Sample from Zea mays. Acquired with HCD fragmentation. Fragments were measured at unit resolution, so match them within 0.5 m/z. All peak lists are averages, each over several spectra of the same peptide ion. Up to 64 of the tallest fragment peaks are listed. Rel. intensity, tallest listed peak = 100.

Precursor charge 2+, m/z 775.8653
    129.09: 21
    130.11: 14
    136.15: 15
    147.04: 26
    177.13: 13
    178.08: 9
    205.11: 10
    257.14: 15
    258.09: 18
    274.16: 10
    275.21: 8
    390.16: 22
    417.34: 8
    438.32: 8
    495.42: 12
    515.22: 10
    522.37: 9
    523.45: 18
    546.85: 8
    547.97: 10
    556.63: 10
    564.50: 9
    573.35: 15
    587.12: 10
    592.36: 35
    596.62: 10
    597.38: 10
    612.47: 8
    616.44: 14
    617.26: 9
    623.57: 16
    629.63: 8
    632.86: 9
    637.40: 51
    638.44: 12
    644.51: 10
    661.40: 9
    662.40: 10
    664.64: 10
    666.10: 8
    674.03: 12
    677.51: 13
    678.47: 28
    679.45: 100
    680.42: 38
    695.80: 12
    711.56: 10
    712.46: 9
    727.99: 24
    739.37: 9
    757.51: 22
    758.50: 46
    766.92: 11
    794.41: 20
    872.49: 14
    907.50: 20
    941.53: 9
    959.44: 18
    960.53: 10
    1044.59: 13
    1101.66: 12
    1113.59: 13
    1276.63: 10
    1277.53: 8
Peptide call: GFTGSGHLDSPGYQK (prob. 99%)
Theoretical neutral mass: 1549.7161 Da
Explained peaks: 147.04 y1 | 275.21 y2 | 438.32 y3 | 495.42 y4 | 592.36 y5 | 679.45 y6 | 794.41 y7 | 907.50 y8 | 1044.59 y9 | 1101.66 y10 | 623.57 y12 2+ | 674.03 y13 2+ | 205.11 b2 | 757.51 b8 | 872.49 b9 | 959.44 b10 | 1113.59 b12 | 1276.63 b13 | 257.14 y2-H2O | 661.40 y6-H2O | 662.40 y6-NH3 | 739.37 b8-H2O | 941.53 b10-H2O | 177.13 a2 | 766.92 p-H2O 2+ | 136.15 imm(Y) | 680.42 y6 isotope | 960.53 b10 isotope | 1277.53 b13 isotope